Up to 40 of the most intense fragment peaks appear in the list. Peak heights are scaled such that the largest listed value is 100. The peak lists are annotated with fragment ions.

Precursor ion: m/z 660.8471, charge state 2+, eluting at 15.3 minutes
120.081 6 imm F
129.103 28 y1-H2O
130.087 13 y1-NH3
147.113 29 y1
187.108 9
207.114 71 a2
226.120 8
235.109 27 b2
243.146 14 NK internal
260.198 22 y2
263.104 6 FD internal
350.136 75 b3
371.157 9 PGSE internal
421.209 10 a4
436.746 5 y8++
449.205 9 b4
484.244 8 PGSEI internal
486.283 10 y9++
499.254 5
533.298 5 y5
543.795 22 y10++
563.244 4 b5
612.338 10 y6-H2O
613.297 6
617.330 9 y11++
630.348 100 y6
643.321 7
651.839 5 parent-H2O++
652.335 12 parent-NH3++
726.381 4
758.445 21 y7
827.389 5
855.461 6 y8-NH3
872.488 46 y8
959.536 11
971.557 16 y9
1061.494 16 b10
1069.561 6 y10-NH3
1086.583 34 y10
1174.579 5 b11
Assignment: SFDVNKPGSEIK
Match probability: 0.99
Modifications: none; Precursor error: +5.7 ppm; Backbone bonds with an ion: 9 of 11; Protein match: Translation initiation factor 2 subunit gamma (eif2g, Q6LXY6); Protein positions: 217-228; Observed mass: 1319.680 Da; Order not shown by the fragments: G8-E10

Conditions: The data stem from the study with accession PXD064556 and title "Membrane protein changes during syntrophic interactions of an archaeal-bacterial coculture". Species in the dataset: Nitratidesulfovibrio vulgaris str. Hildenborough and Methanococcus maripaludis S2. The sample: material: whole cells; medium: CCMA medium, anaerobic, 37 °C; time: stationary phase. The peptides result from digestion with trypsin. Acquired on Orbitrap Exploris 480 with HCD.